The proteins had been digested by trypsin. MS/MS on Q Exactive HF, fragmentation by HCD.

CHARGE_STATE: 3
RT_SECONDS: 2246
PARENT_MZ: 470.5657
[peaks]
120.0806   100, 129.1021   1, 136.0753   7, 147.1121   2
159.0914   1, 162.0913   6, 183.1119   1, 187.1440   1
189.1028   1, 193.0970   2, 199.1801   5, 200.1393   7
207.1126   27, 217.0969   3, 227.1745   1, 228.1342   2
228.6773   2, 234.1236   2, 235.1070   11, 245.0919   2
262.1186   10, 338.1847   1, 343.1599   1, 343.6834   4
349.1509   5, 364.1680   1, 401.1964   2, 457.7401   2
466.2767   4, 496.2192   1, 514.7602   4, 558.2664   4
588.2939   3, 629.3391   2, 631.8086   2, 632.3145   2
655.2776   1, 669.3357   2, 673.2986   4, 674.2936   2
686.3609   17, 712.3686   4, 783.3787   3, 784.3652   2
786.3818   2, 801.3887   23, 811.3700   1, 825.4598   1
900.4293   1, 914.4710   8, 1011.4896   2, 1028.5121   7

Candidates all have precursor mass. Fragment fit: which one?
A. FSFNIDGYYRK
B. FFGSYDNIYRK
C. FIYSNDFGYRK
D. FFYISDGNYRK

A = FSFNIDGYYRK. Matched ions (b and y): 15 for A, 3 for B, 3 for C and 3 for D.

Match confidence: 99%
Interpreted peaks: {"y1": 147.1121, "y3": 466.2767, "y4": 629.3391, "y5": 686.3609, "y5²⁺": 343.6834, "y6": 801.3887, "y6²⁺": 401.1964, "y7": 914.4710, "y7²⁺": 457.7401, "y8": 1028.5121, "y8²⁺": 514.7602, "y9²⁺": 588.2939, "y10²⁺": 631.8086, "b2": 235.1070, "b4": 496.2192, "y1-H2O": 129.1021, "y5-NH3": 669.3357, "y6-H2O": 783.3787, "y6-NH3": 784.3652, "y8-NH3": 1011.4896, "b2-H2O": 217.0969, "b3-H2O": 364.1680, "a2": 207.1126, "int(NI-CO)": 200.1393, "int(NI)": 228.1342, "int(FN-CO)": 234.1236, "int(FN)": 262.1186, "int(NID)": 343.1599, "int(SFN)": 349.1509, "immonium F": 120.0806, "immonium Y": 136.0753, "y10²⁺+i": 632.3145}